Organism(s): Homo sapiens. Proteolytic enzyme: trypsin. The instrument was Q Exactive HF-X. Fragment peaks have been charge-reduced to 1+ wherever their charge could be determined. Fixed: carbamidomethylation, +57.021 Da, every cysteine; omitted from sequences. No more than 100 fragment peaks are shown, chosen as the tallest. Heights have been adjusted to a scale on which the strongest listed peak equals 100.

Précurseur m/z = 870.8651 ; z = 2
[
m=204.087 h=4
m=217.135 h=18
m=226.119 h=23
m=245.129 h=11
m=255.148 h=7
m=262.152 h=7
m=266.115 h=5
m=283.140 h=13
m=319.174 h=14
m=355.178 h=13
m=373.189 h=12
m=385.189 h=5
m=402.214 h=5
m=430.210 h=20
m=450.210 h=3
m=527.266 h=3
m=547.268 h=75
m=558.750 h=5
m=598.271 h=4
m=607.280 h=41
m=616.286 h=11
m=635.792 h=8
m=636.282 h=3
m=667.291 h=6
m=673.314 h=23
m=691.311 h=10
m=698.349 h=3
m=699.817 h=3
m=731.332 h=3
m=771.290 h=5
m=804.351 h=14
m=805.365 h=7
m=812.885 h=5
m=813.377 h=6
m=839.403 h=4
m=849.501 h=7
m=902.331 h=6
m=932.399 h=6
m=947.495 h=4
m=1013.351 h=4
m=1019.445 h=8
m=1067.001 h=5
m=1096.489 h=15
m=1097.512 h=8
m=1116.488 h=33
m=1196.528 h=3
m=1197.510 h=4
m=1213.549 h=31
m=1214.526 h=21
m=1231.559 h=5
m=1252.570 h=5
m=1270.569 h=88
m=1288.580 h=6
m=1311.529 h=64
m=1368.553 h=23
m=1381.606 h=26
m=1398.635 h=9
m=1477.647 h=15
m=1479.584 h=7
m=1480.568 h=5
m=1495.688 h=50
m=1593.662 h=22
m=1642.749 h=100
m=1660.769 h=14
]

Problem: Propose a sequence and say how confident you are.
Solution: FPQGPPSQMGS(ph)PMGSR, probability 99%

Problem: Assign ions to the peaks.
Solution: 217.135 a2, 226.119 int. PQ, 245.129 b2, 262.152 y2, 283.140 int. PQG, 319.174 y3, 355.178 b3-H2O, 373.189 b3, 402.214 a4, 430.210 b4, 450.210 y4, 527.266 b5, 547.268 y5, 558.750 y11-H3PO4²⁺, 598.271 int. PPSQMG, 616.286 y6-H3PO4, 635.792 y13-H3PO4²⁺, 673.314 y7-H3PO4, 699.817 y14-H3PO4²⁺, 771.290 y7, 804.351 y8-H3PO4, 839.403 b8, 902.331 y8, 1019.445 y10-H3PO4, 1096.489 b11-H3PO4, 1116.488 y11-H3PO4, 1213.549 y12-H3PO4, 1270.569 y13-H3PO4, 1311.529 y12, 1368.553 y13, 1381.606 b14-H3PO4, 1398.635 y14-H3PO4, 1479.584 b14, 1495.688 y15-H3PO4, 1593.662 y15

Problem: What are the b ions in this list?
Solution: b2, b3, b4, b5, b8 and b14.

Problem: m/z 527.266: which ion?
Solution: m/z 527.266 corresponds to b5, i.e. the first 5 residues (FPQGP), charge 1+.

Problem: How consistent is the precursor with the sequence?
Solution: By calculation the m/z is 870.8653, which means an error of -0.2 ppm.